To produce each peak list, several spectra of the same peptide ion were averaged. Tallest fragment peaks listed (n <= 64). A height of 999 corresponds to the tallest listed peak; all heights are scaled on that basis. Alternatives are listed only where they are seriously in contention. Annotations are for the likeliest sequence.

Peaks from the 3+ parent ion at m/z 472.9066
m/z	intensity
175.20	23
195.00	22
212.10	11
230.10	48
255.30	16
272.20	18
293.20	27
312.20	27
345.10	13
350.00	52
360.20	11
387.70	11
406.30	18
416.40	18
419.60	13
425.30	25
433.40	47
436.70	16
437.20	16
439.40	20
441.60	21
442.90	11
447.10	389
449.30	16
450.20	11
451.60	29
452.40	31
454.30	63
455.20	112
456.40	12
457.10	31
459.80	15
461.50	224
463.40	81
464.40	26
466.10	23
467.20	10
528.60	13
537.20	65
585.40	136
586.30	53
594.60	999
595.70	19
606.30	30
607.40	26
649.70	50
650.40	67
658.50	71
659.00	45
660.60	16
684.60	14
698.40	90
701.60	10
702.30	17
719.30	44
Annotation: 175.20 (y1 +R); 312.20 (y2 +H); 425.30 (y3 +L); 585.40 (y4 +C(+57.02)); 293.20 (y4++); 698.40 (y5 +L); 594.60 (y9++); 658.50 (y10++ +Q); 230.10 (b2 +TQ); 606.30 (b5 +DNF); 719.30 (b6 +I); 586.30 (y4 13C)
Best candidate: TQDNFILC(+57.02)LHR
P(correct): 99%
Mods: carbamidomethylation on C8 | Formula: C61H97N19O18S | Intensity explained: 47% | Source protein: Probable lipase C16A3.12c (SPBC16A3.12c, P78898) | Location: 93-103

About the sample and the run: The sample derives from Schizosaccharomyces pombe. Fragmentation used: CID. MS2 resolution: low (0.5 m/z tolerance).